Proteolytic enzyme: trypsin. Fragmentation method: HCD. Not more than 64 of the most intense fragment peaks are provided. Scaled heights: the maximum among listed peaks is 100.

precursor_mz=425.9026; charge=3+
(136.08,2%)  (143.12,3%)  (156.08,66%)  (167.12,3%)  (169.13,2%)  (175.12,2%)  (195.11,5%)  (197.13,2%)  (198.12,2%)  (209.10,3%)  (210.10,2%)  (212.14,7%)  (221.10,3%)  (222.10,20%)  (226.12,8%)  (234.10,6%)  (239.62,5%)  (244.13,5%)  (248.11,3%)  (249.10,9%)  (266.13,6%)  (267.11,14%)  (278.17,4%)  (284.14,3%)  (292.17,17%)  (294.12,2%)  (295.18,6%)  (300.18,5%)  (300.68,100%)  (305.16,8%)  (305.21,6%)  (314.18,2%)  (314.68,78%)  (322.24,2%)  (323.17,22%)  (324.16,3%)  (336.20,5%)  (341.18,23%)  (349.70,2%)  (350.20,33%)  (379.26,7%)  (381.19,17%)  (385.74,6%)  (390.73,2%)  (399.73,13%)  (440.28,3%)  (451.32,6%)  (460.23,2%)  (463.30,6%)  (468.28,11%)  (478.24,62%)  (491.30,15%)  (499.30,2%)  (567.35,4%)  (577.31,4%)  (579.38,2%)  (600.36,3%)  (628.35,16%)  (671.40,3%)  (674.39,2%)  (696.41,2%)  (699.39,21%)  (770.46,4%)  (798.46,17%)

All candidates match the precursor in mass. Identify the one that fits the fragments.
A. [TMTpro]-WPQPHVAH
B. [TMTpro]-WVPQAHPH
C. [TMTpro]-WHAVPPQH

Choice C ([TMTpro]-WHAVPPQH). Match counts for b and y ions: 2 for A, 2 for B and 13 for C.

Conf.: 99%
Fragment ions: {"156.08": "y1", "284.14": "y2", "381.19": "y3", "478.24": "y4", "239.62": "y4^2+", "577.31": "y5", "491.30": "b1", "628.35": "b2", "314.68": "b2^2+", "699.39": "b3", "350.20": "b3^2+", "798.46": "b4", "399.73": "b4^2+", "266.13": "y2-H2O", "267.11": "y2-NH3", "460.23": "y4-H2O", "390.73": "b4-H2O^2+", "463.30": "a1", "600.36": "a2", "671.40": "a3", "770.46": "a4", "167.12": "internal PP-CO", "169.13": "internal VP-CO", "195.11": "internal PP", "197.13": "internal VP", "198.12": "internal PQ-CO", "209.10": "internal HA", "226.12": "internal PQ", "323.17": "internal PPQ", "305.21": "cleaved tag"}